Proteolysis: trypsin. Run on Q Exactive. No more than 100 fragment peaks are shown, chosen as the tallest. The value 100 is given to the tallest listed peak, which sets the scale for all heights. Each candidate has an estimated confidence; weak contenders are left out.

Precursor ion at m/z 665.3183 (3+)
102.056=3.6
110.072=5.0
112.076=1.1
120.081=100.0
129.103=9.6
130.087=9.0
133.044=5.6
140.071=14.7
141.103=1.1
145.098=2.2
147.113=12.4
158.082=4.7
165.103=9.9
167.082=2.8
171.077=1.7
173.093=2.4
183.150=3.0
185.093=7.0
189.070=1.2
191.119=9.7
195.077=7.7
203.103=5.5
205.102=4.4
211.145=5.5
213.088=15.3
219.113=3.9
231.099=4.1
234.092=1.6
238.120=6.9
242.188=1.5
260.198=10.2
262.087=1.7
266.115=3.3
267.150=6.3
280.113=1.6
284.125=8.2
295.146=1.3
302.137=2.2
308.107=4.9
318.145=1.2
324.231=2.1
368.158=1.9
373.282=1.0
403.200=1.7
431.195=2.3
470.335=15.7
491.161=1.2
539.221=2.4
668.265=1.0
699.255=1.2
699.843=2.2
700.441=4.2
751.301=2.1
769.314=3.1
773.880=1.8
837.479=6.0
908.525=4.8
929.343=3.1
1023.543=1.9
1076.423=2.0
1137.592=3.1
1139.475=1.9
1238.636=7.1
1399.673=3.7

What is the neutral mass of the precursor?
A neutral mass of 1992.933 Da follows from (m/z − 1.00728) × 3.

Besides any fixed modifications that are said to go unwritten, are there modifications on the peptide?
Yes, the peptide is modified: carbamidomethylation on C6.

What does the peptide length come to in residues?
Peptide length = 17 residues.

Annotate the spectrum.
102.06 → a1
110.07 → imm H
120.08 → imm F
129.10 → y1-H2O
130.09 → y1-NH3
133.04 → imm C(cam)
145.10 → TA-CO internal
147.11 → y1
173.09 → TA internal
183.15 → PL-CO internal
191.12 → AF-CO internal
203.10 → a2
211.15 → PL internal
213.09 → b2-H2O
219.11 → AF internal
231.10 → b2
234.09 → C(cam)T-CO internal
242.19 → y2-H2O
260.20 → y2
262.09 → C(cam)T internal
267.15 → FF-CO internal
280.11 → FC(cam)-CO internal
284.13 → b3-H2O
295.15 → FF internal
302.14 → b3
308.11 → FC(cam) internal
324.23 → PLL internal
368.16 → HTE internal
373.28 → y3
431.20 → b4-H2O
470.34 → y4
491.16 → C(cam)TND internal
699.84 → y12²⁺
837.48 → y7
908.53 → y8
1023.54 → y9
1137.59 → y10
1238.64 → y11

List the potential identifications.
ETAFFC(cam)TNDAHTEPLLK
Probability correct: 0.99
Alternatives: none

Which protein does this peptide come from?
DUF3798 domain-containing protein (HMPREF9195_00036, A0AA87NW78, Treponema medium), residues 248 to 264.

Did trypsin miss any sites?
The peptide contains none.